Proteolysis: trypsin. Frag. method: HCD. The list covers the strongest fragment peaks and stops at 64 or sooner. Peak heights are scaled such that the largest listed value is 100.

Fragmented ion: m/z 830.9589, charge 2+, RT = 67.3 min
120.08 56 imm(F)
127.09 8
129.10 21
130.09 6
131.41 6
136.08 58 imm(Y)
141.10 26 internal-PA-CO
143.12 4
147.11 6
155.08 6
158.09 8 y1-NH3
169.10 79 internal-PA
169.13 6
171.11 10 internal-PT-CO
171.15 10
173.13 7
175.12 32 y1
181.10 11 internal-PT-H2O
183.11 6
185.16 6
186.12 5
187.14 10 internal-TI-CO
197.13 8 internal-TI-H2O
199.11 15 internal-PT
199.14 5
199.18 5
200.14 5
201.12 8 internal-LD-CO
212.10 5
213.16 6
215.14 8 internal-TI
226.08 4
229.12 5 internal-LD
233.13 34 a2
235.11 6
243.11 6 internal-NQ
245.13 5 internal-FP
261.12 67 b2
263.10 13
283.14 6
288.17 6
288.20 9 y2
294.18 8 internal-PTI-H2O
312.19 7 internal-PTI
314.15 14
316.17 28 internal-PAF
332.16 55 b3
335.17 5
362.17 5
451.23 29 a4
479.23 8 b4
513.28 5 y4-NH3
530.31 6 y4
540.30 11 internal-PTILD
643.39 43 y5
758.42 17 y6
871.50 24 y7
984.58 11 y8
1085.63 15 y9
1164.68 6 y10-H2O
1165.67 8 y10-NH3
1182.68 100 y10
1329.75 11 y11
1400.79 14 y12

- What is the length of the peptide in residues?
  Number of residues: 14.

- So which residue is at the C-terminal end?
  R, that is, arginine.

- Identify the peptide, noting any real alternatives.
    YPAFPTILDINQIR 0.99